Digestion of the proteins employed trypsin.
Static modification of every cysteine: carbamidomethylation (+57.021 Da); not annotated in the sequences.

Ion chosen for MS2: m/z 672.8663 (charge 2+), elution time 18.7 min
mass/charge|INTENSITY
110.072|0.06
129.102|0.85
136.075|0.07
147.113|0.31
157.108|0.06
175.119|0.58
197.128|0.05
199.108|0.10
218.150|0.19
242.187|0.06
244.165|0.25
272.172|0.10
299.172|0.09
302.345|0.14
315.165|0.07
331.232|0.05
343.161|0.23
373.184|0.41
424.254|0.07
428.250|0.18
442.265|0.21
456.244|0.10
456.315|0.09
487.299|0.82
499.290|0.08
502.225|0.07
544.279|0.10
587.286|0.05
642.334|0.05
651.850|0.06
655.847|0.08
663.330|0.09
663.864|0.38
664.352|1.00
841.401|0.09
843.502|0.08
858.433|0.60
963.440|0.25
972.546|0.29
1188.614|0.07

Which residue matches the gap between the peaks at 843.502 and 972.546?
Gap: 129.044 | Match: glutamate (E) | Residue mass: 129.043

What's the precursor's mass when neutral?
Mass (neutral) 1343.718 Da, computed as (m/z − 1.00728) × 2.

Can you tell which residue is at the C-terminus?
The residue is arginine (R).

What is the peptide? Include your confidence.
1. RTDELKDVNVR, 0.98

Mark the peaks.
p-NH3^2+: 664.352
y4: 487.299
b7: 858.433
y1: 175.119
b3: 373.184
p-H2O^2+: 663.864
y8: 972.546
b7-NH3: 841.401
y7: 843.502
b4: 502.225
y10: 1188.614
y1-H2O: 157.108
int LK: 242.187